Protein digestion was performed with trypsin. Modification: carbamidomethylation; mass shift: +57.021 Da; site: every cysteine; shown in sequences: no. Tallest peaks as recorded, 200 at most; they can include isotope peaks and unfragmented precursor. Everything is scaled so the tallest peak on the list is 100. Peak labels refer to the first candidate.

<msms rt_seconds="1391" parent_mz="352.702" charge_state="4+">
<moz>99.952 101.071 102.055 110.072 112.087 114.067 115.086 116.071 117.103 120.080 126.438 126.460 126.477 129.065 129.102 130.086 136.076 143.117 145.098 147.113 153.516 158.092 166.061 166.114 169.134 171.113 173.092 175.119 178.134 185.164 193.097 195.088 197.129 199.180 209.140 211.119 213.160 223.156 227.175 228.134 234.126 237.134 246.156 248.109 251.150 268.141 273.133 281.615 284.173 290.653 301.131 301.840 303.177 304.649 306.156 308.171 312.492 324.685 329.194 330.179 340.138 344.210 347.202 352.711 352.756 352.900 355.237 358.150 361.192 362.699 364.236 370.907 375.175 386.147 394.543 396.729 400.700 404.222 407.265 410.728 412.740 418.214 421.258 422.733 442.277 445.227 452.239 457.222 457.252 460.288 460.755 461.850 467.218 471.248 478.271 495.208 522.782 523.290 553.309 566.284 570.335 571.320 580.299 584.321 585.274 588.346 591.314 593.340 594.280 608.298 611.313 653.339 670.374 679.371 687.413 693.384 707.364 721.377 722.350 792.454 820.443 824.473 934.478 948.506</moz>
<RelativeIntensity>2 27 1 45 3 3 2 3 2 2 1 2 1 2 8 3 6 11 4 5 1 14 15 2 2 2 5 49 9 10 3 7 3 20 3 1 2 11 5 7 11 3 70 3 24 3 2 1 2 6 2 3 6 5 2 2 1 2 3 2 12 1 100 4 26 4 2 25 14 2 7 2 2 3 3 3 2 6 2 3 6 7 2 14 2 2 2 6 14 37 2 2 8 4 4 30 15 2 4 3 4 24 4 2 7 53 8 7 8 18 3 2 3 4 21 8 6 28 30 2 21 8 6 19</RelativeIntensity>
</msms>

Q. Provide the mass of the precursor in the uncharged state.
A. The neutral mass is 1406.779 Da, from (m/z − 1.00728) × 4.

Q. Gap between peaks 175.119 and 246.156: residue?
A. For a gap of 71.037, the match is alanine (A), with residue mass 71.037.

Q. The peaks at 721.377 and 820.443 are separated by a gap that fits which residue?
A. They sit 99.066 apart, and that matches valine (V) (residue mass 99.068).

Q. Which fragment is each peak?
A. 175.119 [y1]; 246.156 [y2]; 347.202 [y3]; 460.288 [y4]; 588.346 [y5]; 687.413 [y6]; 344.210 [y6(2+)]; 824.473 [y7]; 412.740 [y7(2+)]; 522.782 [y9(2+)]; 591.314 [y10(2+)]; 394.543 [y10(3+)]; 227.175 [b2]; 364.236 [b3]; 421.258 [b4]; 584.321 [b5]; 721.377 [b6]; 361.192 [b6(2+)]; 820.443 [b7]; 410.728 [b7(2+)]; 948.506 [b8]; 158.092 [y1-17]; 329.194 [y3-18]; 330.179 [y3-17]; 442.277 [y4-18]; 570.335 [y5-18]; 571.320 [y5-17]; 199.180 [a2]; 693.384 [a6]; 792.454 [a7]; 145.098 [int(TA-28)]; 173.092 [int(TA)]; 195.088 [int(HG)]; 209.140 [int(HV-28)]; 223.156 [int(LH-28)]; 228.134 [int(VQ)]; 237.134 [int(HV)]; 251.150 [int(LH)]; 273.133 [int(YH-28)]; 301.131 [int(YH)]; 308.171 [int(LHG)]; 358.150 [int(HGY)]; 457.222 [int(GYHV)]; 495.208 [int(HGYH)]; 101.071 [Imm-Q]; 110.072 [Imm-H]; 112.087 [Imm-R-17]; 136.076 [Imm-Y]

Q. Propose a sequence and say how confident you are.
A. ILHGYHVQITAR (0.99)

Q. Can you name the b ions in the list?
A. b2, b3, b4, b5, b6, b7 and b8.